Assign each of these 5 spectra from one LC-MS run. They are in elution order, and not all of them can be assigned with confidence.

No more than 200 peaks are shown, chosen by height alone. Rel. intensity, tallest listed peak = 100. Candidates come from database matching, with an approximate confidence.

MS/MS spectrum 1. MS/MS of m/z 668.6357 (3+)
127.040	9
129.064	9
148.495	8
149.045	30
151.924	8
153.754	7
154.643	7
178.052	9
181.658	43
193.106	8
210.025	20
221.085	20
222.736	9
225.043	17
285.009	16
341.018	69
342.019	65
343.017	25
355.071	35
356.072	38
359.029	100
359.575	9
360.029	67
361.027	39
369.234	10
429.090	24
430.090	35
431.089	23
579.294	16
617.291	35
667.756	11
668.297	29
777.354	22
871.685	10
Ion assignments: none
Assignment: no peptide assigned

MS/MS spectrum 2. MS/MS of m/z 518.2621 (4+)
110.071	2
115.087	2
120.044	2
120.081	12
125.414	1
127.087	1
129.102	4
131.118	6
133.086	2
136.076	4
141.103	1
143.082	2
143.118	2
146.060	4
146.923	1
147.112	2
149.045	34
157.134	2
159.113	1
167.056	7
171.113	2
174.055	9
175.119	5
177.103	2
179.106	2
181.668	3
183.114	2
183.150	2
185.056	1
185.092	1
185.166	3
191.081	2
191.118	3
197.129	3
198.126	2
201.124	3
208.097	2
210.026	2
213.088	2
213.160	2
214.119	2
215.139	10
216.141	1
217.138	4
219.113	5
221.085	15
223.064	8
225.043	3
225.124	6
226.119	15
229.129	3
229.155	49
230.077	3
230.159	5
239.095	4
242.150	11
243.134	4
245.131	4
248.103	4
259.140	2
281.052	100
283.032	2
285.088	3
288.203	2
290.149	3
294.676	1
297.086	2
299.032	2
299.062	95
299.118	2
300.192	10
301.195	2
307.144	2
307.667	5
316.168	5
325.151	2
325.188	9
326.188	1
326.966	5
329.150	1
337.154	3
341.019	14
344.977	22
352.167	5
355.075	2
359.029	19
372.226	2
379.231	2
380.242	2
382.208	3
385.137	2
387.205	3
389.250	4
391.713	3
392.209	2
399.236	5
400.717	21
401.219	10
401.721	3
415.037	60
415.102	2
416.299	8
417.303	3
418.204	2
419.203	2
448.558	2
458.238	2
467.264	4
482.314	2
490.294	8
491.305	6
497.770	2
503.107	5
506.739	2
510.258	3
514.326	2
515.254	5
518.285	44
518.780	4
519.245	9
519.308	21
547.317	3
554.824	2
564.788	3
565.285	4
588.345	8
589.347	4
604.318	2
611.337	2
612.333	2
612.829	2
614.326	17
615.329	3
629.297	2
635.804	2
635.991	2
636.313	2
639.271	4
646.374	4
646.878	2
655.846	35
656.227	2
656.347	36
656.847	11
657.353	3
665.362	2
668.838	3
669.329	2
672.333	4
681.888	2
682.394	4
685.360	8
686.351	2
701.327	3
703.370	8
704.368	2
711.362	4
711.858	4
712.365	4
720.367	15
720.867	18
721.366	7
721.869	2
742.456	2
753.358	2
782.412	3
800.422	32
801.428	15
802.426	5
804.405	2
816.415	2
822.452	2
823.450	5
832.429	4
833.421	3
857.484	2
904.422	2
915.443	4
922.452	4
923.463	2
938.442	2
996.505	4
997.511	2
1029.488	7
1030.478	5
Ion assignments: none
Assignment: no confident match
A peptide near this m/z would explain some peaks: GFFAPVGGER, charge 2, m/z 518.76; its peaks: y1 = 175.119, b3 = 352.167, y4 = 418.204, y6 = 614.326, y7 = 685.360, y8 = 832.429

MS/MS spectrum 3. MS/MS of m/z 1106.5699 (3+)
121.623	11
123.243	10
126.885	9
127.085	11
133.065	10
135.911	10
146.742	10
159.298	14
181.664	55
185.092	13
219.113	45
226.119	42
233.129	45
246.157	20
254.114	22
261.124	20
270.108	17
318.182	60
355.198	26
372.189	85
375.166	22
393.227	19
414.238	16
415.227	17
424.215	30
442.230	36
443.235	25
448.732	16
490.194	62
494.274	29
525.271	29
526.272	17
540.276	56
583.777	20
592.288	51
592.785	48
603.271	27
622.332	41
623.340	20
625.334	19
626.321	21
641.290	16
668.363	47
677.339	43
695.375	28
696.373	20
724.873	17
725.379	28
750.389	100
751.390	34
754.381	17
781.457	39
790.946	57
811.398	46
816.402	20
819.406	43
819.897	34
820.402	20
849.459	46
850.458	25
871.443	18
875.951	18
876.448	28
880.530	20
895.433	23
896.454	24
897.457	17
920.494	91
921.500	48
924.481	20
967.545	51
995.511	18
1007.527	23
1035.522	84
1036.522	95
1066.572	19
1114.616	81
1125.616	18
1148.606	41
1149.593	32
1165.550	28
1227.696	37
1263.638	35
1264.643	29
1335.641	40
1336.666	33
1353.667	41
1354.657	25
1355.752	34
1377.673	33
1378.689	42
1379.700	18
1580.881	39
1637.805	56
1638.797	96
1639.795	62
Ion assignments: none
Assignment: unidentified
A peptide near this m/z would explain some peaks: GLPSSPGVTGAAAADTIVLPYNDIDAVQQTFAR, charge 3, m/z 1105.90; its peaks: y2 = 246.157, b4 = 355.198, y3 = 393.227, b5 = 442.230, y4 = 494.274, y5 = 622.332, b8 = 695.375, y6 = 750.389, y7 = 849.459, y8 = 920.494, b11 = 924.481, b12 = 995.511, y9 = 1035.522, y10 = 1148.606, y11 = 1263.638, b16 = 1353.667, y12 = 1377.673

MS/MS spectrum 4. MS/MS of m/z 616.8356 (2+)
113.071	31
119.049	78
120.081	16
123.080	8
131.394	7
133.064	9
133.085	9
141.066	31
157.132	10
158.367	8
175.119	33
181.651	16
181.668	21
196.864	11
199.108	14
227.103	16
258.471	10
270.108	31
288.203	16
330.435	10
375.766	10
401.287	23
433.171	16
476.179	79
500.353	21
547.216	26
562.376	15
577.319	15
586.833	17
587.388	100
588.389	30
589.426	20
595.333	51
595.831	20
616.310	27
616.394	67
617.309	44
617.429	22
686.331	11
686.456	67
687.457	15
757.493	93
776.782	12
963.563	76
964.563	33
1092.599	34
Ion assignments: y1 +R = 175.119, y2 +L = 288.203, y3 +L = 401.287, y4 +V = 500.353, y7 +GSL = 757.493, b4 = 476.179
Assignment: [Acetyl]-M[Oxidation]ANTGSLVLLR, about even, 60%

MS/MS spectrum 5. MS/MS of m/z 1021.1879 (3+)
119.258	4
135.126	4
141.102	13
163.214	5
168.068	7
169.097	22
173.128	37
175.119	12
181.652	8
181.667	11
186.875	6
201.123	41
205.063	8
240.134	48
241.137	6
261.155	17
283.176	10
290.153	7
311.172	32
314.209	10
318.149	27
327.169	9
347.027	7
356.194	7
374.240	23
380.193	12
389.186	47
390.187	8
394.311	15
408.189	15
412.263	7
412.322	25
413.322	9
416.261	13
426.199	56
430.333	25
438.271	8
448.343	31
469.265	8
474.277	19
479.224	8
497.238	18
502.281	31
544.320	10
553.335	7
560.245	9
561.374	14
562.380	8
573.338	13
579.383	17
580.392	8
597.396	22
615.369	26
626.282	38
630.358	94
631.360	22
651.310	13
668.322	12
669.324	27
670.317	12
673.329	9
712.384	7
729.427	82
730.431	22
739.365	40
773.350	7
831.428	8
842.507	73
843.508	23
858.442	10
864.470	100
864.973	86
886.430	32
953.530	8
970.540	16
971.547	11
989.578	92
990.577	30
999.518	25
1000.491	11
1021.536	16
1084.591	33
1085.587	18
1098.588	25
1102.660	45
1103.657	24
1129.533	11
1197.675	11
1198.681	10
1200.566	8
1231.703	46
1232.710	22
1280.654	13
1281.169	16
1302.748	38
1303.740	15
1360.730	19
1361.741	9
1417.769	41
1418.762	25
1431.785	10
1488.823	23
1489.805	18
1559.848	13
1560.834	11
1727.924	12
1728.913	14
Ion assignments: none
Assignment: unidentified

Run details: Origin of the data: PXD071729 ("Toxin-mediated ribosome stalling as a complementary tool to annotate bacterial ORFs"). Organism: Mycobacterium tuberculosis H37Rv. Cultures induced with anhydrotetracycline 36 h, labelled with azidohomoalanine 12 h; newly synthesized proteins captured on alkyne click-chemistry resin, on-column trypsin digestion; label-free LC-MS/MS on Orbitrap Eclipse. Proteins were subjected to digestion with trypsin. MS used: Orbitrap Eclipse.